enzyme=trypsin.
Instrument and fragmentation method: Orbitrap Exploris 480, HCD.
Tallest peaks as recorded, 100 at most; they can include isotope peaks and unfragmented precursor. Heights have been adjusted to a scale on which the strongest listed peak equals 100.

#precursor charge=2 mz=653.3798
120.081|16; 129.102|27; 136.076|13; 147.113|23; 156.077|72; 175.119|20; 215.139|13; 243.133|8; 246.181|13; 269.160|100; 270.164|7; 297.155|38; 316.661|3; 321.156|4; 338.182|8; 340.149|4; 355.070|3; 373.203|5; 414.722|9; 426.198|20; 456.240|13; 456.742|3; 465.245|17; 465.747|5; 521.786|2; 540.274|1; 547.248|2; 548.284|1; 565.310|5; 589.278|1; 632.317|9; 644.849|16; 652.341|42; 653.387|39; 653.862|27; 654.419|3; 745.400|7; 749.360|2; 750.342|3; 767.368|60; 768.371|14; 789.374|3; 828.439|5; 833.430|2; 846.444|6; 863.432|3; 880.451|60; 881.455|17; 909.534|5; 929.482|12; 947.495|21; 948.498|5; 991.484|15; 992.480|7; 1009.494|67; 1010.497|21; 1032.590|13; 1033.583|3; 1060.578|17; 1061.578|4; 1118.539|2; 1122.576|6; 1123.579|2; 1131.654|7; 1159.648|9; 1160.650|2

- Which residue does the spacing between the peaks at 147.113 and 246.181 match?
  The distance between the peaks is 99.068, which fits the residue mass of valine (V), 99.068.

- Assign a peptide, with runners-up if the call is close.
  #1 RGAEFALTTIVK - 99%

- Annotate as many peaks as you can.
  129.102 [y1-H2O], 147.113 [y1], 947.495 [b9], 1060.578 [b10], 465.245 [b9-H2O²⁺], 120.081 [immonium F], 246.181 [y2], 1032.590 [a10], 929.482 [b9-H2O], 1159.648 [b11], 414.722 [b8-H2O²⁺], 632.317 [b6], 1131.654 [a11], 745.400 [b7], 846.444 [b8], 828.439 [b8-H2O], 948.498 [b9 iso1], 373.203 [b7²⁺], 465.747 [b9-H2O²⁺ iso1], 1061.578 [b10 iso1], 316.661 [b6²⁺], 521.786 [b10-H2O²⁺], 1160.650 [b11 iso1]

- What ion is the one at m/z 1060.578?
  What appears at m/z 1060.578 is b10, namely the first 10 residues (RGAEFALTTI), charge 1+.

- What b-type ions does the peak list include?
  b6, b7, b8, b9, b10 and b11.

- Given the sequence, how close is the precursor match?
  From the calculated m/z, 653.3799, an error of -0.1 ppm follows.

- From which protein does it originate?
  TATA-binding protein-associated factor 172 (BTAF1, O14981), residues 1025 to 1036.